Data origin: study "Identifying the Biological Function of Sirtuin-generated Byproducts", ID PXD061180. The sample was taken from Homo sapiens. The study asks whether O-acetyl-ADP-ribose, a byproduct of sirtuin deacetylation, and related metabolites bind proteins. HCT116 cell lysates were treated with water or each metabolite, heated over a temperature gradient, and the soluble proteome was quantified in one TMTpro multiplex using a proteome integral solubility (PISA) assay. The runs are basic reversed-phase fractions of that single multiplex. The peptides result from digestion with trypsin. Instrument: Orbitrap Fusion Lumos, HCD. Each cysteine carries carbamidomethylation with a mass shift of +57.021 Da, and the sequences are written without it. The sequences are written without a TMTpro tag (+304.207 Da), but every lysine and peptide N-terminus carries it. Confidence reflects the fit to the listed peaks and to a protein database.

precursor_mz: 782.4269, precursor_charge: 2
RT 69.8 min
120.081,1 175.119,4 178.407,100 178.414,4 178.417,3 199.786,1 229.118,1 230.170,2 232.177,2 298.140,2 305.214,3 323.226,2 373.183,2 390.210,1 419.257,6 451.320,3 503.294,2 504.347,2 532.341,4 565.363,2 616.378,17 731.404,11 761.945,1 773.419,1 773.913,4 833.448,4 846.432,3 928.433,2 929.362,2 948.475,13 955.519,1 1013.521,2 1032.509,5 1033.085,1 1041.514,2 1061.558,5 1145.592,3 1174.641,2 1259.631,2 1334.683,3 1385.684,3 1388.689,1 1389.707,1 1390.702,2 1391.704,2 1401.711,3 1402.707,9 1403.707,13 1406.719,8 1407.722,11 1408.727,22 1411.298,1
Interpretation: NIWDDIITNR
Match probability: 0.99
Mods: only the fixed ones
Chemical formula: C63[13C]7H111N17[15N]2O21
Bonds covered: 8 of 9
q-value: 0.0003
Organism: Homo sapiens
Specificity: one end was not made by the enzyme
Residues whose order the peaks leave open: T8-N9
What each peak is:
120.081,1[unknown] 175.119,4[y1] 178.407,100[unknown] 178.414,4[unknown] 178.417,3[unknown] 199.786,1[unknown] 229.118,1[unknown] 230.170,2[unknown] 232.177,2[unknown] 298.140,2[unknown] 305.214,3[whole tag] 323.226,2[unknown] 373.183,2[y3-NH3] 390.210,1[y3] 419.257,6[b1] 451.320,3[unknown] 503.294,2[y4] 504.347,2[a2] 532.341,4[b2] 565.363,2[unknown] 616.378,17[y5] 731.404,11[y6] 761.945,1[unknown] 773.419,1[prec-H2O²⁺] 773.913,4[prec-NH3²⁺] 833.448,4[b4] 846.432,3[y7] 928.433,2[unknown] 929.362,2[unknown] 948.475,13[b5] 955.519,1[unknown] 1013.521,2[unknown] 1032.509,5[y8] 1033.085,1[unknown] 1041.514,2[unknown] 1061.558,5[b6] 1145.592,3[y9] 1174.641,2[b7] 1259.631,2[unknown] 1334.683,3[unknown] 1385.684,3[unknown] 1388.689,1[unknown] 1389.707,1[unknown] 1390.702,2[unknown] 1391.704,2[unknown] 1401.711,3[unknown] 1402.707,9[unknown] 1403.707,13[unknown] 1406.719,8[unknown] 1407.722,11[unknown] 1408.727,22[unknown] 1411.298,1[unknown]